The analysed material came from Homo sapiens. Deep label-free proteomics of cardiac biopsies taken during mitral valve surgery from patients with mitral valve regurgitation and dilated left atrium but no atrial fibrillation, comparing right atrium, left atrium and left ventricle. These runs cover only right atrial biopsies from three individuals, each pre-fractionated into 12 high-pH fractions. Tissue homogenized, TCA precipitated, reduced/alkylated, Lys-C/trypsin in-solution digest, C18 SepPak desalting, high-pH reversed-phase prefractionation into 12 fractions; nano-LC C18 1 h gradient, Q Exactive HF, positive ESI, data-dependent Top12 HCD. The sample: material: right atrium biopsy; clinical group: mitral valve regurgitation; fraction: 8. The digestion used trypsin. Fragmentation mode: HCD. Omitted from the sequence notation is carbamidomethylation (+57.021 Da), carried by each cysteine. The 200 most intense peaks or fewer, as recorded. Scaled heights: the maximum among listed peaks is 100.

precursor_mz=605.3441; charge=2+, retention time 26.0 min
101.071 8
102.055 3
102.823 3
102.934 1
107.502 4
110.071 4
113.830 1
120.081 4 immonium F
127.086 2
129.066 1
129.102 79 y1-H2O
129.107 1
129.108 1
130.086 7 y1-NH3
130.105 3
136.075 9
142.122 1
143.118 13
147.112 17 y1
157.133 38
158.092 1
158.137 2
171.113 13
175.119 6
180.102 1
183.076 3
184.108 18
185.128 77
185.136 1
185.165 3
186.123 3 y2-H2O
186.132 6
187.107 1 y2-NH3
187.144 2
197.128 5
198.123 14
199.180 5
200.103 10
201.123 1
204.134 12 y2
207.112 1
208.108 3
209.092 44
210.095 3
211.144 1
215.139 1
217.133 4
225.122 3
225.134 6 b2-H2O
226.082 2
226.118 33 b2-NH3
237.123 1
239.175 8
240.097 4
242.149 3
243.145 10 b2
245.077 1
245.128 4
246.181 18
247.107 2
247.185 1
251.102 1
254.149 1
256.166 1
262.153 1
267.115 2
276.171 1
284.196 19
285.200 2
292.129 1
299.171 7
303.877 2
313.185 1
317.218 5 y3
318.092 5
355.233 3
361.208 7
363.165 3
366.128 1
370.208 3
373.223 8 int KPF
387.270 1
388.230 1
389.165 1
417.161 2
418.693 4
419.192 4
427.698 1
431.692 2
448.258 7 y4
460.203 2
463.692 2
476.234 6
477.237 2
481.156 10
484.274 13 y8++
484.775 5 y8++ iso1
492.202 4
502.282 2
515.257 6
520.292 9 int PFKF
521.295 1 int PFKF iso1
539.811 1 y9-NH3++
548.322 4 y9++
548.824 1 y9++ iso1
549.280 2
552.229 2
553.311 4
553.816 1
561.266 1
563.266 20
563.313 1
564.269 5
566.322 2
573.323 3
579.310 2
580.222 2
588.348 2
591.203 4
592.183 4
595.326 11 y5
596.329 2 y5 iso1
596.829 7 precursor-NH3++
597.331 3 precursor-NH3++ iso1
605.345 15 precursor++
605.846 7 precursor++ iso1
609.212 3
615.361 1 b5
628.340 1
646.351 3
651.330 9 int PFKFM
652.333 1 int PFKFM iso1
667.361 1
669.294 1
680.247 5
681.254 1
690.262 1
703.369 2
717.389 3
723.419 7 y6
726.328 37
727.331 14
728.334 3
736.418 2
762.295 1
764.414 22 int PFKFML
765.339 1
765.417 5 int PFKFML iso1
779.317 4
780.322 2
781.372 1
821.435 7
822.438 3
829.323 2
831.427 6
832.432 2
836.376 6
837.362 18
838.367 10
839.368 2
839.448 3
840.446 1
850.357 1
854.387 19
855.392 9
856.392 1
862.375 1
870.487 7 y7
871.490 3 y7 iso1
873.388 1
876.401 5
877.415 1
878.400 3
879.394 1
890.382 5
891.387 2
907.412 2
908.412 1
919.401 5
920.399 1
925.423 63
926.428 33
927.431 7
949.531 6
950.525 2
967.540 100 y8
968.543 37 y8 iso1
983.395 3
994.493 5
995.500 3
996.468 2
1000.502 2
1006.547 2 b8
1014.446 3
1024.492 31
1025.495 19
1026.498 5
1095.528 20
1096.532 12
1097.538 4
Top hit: NKPFKFMLGK (confidence 0.99)
Modified residues: none
Monoisotopic mass: 1208.6740 Da
Intensity explained: 33%
Backbone bonds with an ion: 9 of 9
Stretches of unproven order: none
Probably mixed in: IAVAQYSDDVK (2+, m/z 604.81): b2 (185.128); y2 (246.181); b3 (284.196); b4 (355.233); y3 (361.208); y4 (476.234); y5 (563.266); b6 (646.351); y6 (726.328); y7 (854.387); y8 (925.423); y9 (1024.492); y10 (1095.528)